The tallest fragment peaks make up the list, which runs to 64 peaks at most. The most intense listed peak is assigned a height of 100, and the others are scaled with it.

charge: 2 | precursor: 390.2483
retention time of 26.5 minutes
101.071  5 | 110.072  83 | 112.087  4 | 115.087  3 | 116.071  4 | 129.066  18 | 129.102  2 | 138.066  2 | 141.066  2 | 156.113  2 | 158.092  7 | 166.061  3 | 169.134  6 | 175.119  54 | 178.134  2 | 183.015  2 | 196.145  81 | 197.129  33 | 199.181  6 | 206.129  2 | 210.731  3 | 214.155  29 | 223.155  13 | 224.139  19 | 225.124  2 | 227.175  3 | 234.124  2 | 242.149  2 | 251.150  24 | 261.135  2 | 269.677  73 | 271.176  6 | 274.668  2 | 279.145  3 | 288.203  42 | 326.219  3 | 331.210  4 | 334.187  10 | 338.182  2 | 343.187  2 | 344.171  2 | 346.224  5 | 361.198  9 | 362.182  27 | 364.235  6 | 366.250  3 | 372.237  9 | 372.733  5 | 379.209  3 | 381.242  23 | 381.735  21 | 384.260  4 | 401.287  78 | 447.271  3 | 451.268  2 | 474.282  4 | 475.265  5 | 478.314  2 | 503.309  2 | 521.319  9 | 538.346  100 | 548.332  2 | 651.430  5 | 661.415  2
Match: AGLHLLR (near certain)
Monoisotopic mass: 778.4814 Da
Intensity explained: 73%
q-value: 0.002
Taxon: Macrostomum lignano
Observed mass: 778.482 Da
Cleavage: one end was not made by the enzyme
Interpreted peaks: y(4) (538.346), immonium H (110.072), y(3) (401.287), y(4)^2 (269.677), y(1) (175.119), y(2) (288.203), a(3) (214.155), internal LH (251.150), parent-H2O^2 (381.242), parent-NH3^2 (381.735), b(3)-H2O (224.139), b(2) (129.066), internal LH-CO (223.155), y(4)-NH3 (521.319), b(4)-H2O (361.198), y(1)-NH3 (158.092), internal LL-CO (199.181), internal LHL (364.235), y(2)-NH3 (271.176), y(5) (651.430), a(2) (101.071), y(3)-NH3 (384.260), b(5)-H2O (474.282), immonium R-NH3 (112.087), internal LL (227.175), y(5)^2 (326.219), b(4) (379.209), b(3) (242.149)

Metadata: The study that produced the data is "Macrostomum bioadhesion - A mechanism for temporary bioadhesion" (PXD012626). Sample species: Macrostomum lignano. Experimental condition: strain: DV1. Digested with trypsin. MS2 spectra: HCD, acquired on Q Exactive.